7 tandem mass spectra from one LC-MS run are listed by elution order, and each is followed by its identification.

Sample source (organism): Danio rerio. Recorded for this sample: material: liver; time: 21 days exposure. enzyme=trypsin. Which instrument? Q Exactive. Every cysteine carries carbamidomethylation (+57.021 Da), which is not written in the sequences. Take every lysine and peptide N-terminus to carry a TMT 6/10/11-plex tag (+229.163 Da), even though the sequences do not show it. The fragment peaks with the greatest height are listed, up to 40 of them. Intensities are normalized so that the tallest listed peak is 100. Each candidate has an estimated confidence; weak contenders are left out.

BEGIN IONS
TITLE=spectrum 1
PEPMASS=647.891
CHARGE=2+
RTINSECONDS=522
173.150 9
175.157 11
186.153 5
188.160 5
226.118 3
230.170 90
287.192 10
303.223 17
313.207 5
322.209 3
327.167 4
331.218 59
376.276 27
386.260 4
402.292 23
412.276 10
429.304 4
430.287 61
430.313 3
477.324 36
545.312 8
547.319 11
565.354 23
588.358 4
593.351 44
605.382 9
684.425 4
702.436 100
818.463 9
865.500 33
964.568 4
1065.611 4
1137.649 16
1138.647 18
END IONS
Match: TVYPQTK
How sure: 99%
Other contenders: none found
Formula: C54[13C]8H101N11[15N]2O16
Cleavage: one end was not made by the enzyme
Fragment matches: 376.276 y1+, 477.324 y2+, 605.382 y3+, 702.436 y4+, 865.500 y5+, 964.568 y6+, 331.218 b1+, 430.287 b2+, 593.351 b3+, 818.463 b5+, 588.358 y3-NH3+, 684.425 y4-H2O+, 412.276 b2-H2O+, 303.223 a1+, 402.292 a2+, 565.354 a3+, 226.118 int PQ, 327.167 int PQT, 230.170 whole tag

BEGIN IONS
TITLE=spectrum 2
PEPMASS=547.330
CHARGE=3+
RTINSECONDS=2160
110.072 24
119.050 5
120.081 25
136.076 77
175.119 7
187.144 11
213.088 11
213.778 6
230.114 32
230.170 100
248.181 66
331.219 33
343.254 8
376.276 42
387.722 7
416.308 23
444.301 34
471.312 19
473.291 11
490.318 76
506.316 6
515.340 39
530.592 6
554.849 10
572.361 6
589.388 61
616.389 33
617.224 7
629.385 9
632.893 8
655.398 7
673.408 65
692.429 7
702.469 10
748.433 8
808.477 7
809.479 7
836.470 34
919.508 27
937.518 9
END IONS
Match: TIATGYTIVNK selected as M+1
How sure: 99%
Other contenders: none found
Formula: C69[13C]8H129N15[15N]2O21
Fragment matches: 376.276 y1+, 490.318 y2+, 589.388 y3+, 702.469 y4+, 331.219 b1+, 444.301 b2+, 515.340 b3+, 616.389 b4+, 673.408 b5+, 836.470 b6+, 937.518 b7+, 473.291 y2-NH3+, 572.361 y3-NH3+, 655.398 b5-H2O+, 919.508 b7-H2O+, 416.308 a2+, 808.477 a6+, 230.114 int ATG, 136.076 Y immonium, 230.170 whole tag, 809.479 a6+ 13C

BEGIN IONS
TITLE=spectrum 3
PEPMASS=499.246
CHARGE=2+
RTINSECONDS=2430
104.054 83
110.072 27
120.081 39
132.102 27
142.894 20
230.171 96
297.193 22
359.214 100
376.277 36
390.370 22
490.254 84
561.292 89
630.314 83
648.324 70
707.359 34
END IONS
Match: EMASSML
How sure: 98%
Other contenders: none found
Formula: C38[13C]4H73N8[15N]O14S2
Cleavage: one end was not made by the enzyme
Fragment matches: 132.102 y1+, 359.214 b1+, 490.254 b2+, 561.292 b3+, 648.324 b4+, 630.314 b4-H2O+, 104.054 M immonium, 230.171 whole tag

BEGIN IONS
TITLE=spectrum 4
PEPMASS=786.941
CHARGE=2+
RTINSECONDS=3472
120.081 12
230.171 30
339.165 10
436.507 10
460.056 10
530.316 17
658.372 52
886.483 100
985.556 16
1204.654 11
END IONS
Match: TQAQIDVITNQL
How sure: 90%
Other contenders: none found
Formula: C65[13C]4H118N17[15N]O23
Cleavage: one end was not made by the enzyme
Fragment matches: 530.316 b3+, 658.372 b4+, 886.483 b6+, 985.556 b7+, 230.171 whole tag

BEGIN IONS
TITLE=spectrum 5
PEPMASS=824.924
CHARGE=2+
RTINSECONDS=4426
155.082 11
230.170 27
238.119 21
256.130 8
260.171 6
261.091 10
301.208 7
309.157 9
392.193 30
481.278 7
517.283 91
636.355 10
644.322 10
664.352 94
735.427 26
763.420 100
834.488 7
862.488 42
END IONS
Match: ATDFVVPGPGTVEM
How sure: 90%
Other contenders: none found
Formula: C71[13C]4H118N15[15N]O23S
Cleavage: one end was not made by the enzyme
Fragment matches: 301.208 b1+, 517.283 b3+, 664.352 b4+, 763.420 b5+, 862.488 b6+, 261.091 y2-H2O+, 636.355 a4+, 735.427 a5+, 834.488 a6+, 155.082 int PG, 238.119 int PGT-H2O, 256.130 int PGT, 309.157 int PGPG, 230.170 whole tag

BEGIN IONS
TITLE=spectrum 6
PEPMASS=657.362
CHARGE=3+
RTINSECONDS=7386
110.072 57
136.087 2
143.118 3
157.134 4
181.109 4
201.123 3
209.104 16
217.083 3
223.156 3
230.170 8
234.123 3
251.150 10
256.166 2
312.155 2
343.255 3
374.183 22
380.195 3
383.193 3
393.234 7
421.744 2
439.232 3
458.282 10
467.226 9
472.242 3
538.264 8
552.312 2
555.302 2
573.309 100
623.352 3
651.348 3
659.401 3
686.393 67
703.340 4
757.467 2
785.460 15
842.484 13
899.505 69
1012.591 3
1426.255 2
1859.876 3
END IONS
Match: IDDLVGGLAALSELHAF
How sure: 99%
Other contenders: none found
Formula: C87[13C]4H145N20[15N]O27
Cleavage: one end was not made by the enzyme
Fragment matches: 374.183 y3+, 703.340 y6+, 343.255 b1+, 458.282 b2+, 573.309 b3+, 686.393 b4+, 785.460 b5+, 842.484 b6+, 899.505 b7+, 1012.591 b8+, 555.302 b3-H2O+, 757.467 a5+, 181.109 int HA-CO, 201.123 int LS, 209.104 int HA, 217.083 int SE, 223.156 int LH-CO, 251.150 int LH, 256.166 int LAA, 380.195 int ELH, 467.226 int SELH, 110.072 H immonium, 230.170 whole tag

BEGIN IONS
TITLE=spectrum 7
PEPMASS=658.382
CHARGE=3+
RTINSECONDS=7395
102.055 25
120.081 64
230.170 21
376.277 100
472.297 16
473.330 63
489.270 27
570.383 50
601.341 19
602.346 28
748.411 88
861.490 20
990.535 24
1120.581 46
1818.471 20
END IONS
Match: IEEFLEEVLAPPK selected as M+1
How sure: 99%
Other contenders: none found
Formula: C87[13C]8H152N16[15N]2O26
Fragment matches: 376.277 y1+, 473.330 y2+, 570.383 y3+, 472.297 b2+, 601.341 b3+, 748.411 b4+, 861.490 b5+, 990.535 b6+, 102.055 E immonium, 120.081 F immonium, 230.170 whole tag, 602.346 b3+ 13C